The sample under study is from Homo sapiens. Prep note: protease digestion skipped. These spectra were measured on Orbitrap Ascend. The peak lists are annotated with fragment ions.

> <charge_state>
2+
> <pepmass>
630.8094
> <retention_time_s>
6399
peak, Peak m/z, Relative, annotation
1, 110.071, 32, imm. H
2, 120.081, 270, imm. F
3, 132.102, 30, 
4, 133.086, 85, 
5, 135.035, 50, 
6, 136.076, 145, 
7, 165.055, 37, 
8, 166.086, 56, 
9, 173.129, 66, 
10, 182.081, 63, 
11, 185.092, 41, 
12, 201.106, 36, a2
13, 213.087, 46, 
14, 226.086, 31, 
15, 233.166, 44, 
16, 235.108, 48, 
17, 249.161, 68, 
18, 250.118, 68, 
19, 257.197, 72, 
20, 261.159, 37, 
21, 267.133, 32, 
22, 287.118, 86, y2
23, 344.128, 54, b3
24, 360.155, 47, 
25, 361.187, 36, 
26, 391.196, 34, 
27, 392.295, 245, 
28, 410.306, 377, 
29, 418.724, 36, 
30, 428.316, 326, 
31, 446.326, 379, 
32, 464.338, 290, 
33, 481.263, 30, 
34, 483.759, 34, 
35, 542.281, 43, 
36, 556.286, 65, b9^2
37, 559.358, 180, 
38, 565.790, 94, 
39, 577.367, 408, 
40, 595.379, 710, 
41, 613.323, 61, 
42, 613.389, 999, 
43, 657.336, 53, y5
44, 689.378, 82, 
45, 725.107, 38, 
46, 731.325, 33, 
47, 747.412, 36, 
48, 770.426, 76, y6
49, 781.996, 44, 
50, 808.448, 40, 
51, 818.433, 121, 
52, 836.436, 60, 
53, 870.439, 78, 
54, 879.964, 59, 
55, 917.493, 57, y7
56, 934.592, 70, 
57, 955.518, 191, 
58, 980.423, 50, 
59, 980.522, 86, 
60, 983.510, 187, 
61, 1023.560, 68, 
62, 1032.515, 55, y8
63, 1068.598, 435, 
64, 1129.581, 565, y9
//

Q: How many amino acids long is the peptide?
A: Number of residues: 10.

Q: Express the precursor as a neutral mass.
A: 1259.604 Da, found by subtracting 1.00728 from the m/z and multiplying the difference by 2.

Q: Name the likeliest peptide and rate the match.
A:
- MPDFLEKLHM - 99%

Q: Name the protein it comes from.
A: StAR-related lipid transfer protein 7, mitochondrial (STARD7, Q9NQZ5), residues 311 to 320.

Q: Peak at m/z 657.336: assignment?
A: At m/z 657.336 the ion is y5, which denotes the last 5 residues (EKLHM), charge 1+.

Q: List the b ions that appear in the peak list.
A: b3 and b9.